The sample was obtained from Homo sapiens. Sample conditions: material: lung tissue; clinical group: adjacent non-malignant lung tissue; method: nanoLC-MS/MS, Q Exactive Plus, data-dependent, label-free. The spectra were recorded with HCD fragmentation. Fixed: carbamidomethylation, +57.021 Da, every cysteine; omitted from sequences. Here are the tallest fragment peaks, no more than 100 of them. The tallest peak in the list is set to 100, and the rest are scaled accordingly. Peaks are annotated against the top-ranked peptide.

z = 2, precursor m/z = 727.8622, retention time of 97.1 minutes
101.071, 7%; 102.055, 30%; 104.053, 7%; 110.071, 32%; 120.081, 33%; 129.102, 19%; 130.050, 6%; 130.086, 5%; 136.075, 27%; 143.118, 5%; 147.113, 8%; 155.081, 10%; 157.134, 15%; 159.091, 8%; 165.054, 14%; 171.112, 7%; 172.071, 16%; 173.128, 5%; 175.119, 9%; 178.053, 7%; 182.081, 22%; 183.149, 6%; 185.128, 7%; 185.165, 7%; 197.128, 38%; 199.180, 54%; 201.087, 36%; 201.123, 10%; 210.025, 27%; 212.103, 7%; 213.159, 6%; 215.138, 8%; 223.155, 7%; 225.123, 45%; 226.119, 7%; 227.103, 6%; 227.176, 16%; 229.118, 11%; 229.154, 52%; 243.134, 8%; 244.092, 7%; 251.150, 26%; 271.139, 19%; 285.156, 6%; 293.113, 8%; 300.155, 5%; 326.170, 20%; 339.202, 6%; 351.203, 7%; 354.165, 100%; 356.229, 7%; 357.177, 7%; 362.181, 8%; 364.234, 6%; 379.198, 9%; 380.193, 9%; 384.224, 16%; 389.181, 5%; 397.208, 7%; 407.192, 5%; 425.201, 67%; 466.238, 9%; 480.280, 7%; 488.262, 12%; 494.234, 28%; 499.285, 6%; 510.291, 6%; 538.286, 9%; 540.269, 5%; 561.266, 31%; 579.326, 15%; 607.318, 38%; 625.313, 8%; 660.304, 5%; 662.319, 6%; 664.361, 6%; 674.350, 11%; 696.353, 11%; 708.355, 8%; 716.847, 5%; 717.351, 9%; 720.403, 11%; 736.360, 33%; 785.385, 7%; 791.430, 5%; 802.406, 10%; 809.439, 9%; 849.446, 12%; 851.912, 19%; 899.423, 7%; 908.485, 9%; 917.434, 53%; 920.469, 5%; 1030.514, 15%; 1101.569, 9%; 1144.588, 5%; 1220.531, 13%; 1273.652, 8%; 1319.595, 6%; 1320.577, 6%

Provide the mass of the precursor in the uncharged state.
1453.710 Da. Working: subtract the proton mass 1.00728 from the m/z, then multiply by 2.

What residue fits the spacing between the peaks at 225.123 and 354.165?
The two peaks differ by 129.042; this matches glutamate (E), residue mass 129.043.

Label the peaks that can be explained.
y1	182.08
y4	561.27
y5	674.35
y6	802.41
y7	917.43
y8	1030.51
b2	225.12
b3	354.17
b4	425.20
b5	538.29
b10	1144.59
y2-18	293.11
y6-17	785.39
y7-18	899.42
b4-18	407.19
a2	197.13
a3	326.17
a4	397.21
a5	510.29
internal AID	300.16
internal IDQ	357.18
internal HLE-18	362.18
internal LHL	364.23
internal HLE	380.19
internal DQLH	494.23
imm(Q)	101.07
imm(E)	102.06
imm(H)	110.07
imm(Y)	136.08

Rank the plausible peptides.
[Gln->pyro-Glu]-QLEAIDQLHLEY
Estimated confidence: 99%

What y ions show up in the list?
y1, y4, y5, y6, y7 and y8.

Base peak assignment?
m/z: 354.165 | Ion: b3 | Description: the first 3 residues (QLE), charge 1+

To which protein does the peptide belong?
Alpha-actinin-4 (ACTN4, O43707), residues 522 to 533.

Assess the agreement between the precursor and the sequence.
The calculated m/z comes out at 727.8617, for an error of +0.6 ppm.